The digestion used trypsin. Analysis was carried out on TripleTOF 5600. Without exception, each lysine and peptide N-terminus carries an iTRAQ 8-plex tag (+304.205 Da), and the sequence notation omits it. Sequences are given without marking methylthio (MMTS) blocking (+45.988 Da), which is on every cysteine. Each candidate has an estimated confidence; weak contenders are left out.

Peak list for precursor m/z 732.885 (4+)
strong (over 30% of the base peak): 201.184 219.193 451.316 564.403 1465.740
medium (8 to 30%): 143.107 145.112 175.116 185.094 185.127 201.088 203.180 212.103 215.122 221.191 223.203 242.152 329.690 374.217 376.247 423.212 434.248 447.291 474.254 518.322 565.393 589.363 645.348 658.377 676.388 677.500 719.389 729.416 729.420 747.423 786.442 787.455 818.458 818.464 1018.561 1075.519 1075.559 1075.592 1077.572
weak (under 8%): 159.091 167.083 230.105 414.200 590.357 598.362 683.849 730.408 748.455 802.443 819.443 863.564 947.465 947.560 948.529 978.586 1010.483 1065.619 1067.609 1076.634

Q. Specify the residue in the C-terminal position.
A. Lysine (K)

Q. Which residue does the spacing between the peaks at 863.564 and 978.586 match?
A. Between the peaks lies a gap of 115.022, matching aspartate (D), for which the residue mass is 115.027.

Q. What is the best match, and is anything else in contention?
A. AAAASAAEAGIATTGTEDSDDALLK
Conf.: confident

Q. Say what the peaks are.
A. 451.316 = y1, 564.403 = y2, 376.247 = b1, 518.322 = b3, 747.423 = b6, 729.420 = b6-H2O, 658.377 = b5-H2O, 818.464 = b7, 589.363 = b4, 447.291 = b2, 676.388 = b5, 1075.559 = b10, 1018.561 = b9, 201.088 = internal AE, 185.127 = internal IA, 863.564 = y5, 978.586 = y6, 947.465 = y16-NH3^2+, 1065.619 = y7